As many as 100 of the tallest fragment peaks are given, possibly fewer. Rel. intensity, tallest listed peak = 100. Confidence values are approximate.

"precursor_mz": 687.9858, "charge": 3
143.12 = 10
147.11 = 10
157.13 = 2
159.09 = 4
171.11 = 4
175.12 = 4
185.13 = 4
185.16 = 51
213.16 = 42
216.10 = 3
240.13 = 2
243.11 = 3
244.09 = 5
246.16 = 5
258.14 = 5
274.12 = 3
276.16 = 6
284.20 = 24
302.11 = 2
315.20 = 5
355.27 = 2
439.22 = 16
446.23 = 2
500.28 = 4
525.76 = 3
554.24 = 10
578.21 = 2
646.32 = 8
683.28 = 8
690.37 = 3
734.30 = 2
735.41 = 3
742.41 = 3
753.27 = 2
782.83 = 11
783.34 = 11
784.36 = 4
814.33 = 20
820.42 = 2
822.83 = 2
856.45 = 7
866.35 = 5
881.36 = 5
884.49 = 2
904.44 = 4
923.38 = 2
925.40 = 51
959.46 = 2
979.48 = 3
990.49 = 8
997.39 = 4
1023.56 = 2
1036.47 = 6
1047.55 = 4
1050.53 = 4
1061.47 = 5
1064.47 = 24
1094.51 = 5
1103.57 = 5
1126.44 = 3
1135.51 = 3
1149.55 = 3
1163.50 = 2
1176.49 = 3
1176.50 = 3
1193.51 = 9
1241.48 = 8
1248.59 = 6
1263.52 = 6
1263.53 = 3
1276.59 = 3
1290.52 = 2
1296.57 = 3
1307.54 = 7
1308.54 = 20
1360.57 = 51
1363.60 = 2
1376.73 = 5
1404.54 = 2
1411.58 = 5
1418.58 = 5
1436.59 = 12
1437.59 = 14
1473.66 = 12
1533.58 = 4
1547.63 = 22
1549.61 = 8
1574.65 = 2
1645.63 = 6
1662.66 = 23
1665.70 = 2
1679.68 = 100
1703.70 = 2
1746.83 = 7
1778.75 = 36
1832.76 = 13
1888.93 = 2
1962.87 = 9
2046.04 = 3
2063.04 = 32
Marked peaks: [(147.11, "y1 +K"), (276.16, "y2 +E"), (439.22, "y3 +Y"), (554.24, "y4 +D"), (683.28, "y5 +E"), (814.33, "y6 +M"), (1064.47, "y8 +HL"), (1193.51, "y9 +E"), (1436.59, "y11 +EN"), (782.83, "y12++ +Q"), (1679.68, "y13 +N(+0.98)"), (1778.75, "y14 +V"), (925.40, "y15++ +A"), (1962.87, "y16 +L"), (213.16, "b2 +VL"), (284.20, "b3 +A"), (258.14, "y2-H2O"), (1176.49, "y9-NH3"), (1290.52, "y10-NH3"), (1418.58, "y11-H2O"), (1547.63, "y12-NH3"), (1662.66, "y13-NH3"), (881.36, "y14-NH3++"), (1832.76, "y15-NH3"), (185.16, "a2"), (143.12, "int. AV-CO"), (157.13, "int. LA-CO"), (171.11, "int. AV"), (185.13, "int. LA"), (216.10, "int. N(+0.98)Q-CO"), (244.09, "int. N(+0.98)Q"), (1437.59, "y11 13C")]
Likeliest peptide: VLAVN(+0.98)QENEHLMEDYEK (fairly high)
PTMs: deamidation on N5; Elemental formula: C88H136N22O33S; Calculated mass: 2060.9361 Da; Explained intensity: 60%; Backbone bonds with an ion: 14 of 16; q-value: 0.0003; Protein match: Alpha-actinin-4 (ACTN4, O43707); Residues: 284-300; Organism: Homo sapiens

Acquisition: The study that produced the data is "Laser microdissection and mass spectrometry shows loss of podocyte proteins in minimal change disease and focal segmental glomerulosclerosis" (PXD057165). Source organism: Homo sapiens. Conditions of this sample: material: kidney glomeruli (laser-microdissected, FFPE biopsy); clinical group: membranous nephropathy. Protease used: trypsin. Data acquired on Q Exactive.